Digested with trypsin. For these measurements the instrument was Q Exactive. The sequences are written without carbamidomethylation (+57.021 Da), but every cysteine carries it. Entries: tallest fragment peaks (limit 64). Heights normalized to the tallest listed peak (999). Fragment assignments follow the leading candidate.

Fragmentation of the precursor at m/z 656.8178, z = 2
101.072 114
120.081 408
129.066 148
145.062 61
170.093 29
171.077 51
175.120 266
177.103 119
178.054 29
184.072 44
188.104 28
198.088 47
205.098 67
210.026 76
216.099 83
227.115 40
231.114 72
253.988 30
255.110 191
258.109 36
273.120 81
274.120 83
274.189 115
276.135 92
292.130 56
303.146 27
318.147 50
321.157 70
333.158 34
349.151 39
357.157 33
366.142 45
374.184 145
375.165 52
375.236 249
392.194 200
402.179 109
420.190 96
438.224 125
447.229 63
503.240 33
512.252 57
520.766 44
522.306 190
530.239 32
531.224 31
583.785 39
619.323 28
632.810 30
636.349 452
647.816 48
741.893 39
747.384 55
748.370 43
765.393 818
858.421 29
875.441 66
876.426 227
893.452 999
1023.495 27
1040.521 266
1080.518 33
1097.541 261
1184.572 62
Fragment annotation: a2 101.07, immonium F 120.08, b2 129.07, internal GS 145.06, y1 175.12, internal GF-28 177.10, a3 188.10, b3-18 198.09, internal GF 205.10, b3 216.10, b4-18 255.11, internal QE 258.11, b4 273.12, internal SGF-18 274.12, y2 274.19, internal FQ 276.14, internal SGF 292.13, internal GFQ 333.16, internal GSGF 349.15, y3 375.24, a5 392.19, b5-18 402.18, b5 420.19, y7-18^2 438.22, y7^2 447.23, y8-17^2 512.25, y8^2 520.77, y4 522.31, b6-18 530.24, b6-17 531.22, y10-18^2 583.79, y5-17 619.32, y5 636.35, precursor-18^2 647.82, y6-18 747.38, y6-17 748.37, y6 765.39, y7-18 875.44, y7-17 876.43, y7 893.45, y8-17 1023.50, y8 1040.52, y9-17 1080.52, y9 1097.54, y10 1184.57
Shortlist: {"AGSGFQENFTVR": "99%"}
Mods: none
Theoretical neutral mass: 1311.6208 Da
Precursor mass error: +0.2 ppm
Share of listed intensity explained: 88%
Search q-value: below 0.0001
Order not shown by the fragments: A1-G2